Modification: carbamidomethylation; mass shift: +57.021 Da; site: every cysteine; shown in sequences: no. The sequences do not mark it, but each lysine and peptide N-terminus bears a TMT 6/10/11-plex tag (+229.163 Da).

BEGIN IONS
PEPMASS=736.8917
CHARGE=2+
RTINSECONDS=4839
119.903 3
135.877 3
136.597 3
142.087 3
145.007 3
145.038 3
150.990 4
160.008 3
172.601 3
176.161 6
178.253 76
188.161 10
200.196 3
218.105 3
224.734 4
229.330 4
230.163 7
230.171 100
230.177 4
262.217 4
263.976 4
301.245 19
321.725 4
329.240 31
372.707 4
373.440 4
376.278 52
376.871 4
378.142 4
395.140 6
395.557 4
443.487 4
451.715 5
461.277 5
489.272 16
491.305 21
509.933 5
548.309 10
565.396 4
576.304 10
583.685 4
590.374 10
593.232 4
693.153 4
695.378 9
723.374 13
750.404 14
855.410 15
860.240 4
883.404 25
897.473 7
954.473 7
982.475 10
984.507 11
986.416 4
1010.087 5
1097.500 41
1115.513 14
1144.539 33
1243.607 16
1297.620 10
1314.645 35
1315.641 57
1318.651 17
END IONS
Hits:
* VCSFCVDK (very high)
Modifications: only the fixed ones | Elemental formula: C58[13C]8H107N13[15N]2O18S2 | Mass error: +8.1 ppm | Explained intensity: 56% | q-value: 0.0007 | Species: Desulfitobacterium hafniense | Neutral mass: 1471.769 Da | Order not fixed by the main ion series: none
Labelled peaks: 230.171 is intact tag, 301.245 is a1, 329.240 is b1, 376.278 is y1, 395.140 is internal CSF, 461.277 is a2, 489.272 is b2, 491.305 is y2, 548.309 is a3, 576.304 is b3, 590.374 is y3, 695.378 is a4, 723.374 is b4, 750.404 is y4, 855.410 is a5, 883.404 is b5, 897.473 is y5, 954.473 is a6, 982.475 is b6, 984.507 is y6, 1097.500 is b7, 1144.539 is y7

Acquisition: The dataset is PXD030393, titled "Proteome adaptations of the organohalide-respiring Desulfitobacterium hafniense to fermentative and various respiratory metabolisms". The material is from Desulfitobacterium hafniense DCB-2. Proteolytic enzyme: trypsin. Setup: Orbitrap Fusion Lumos, HCD.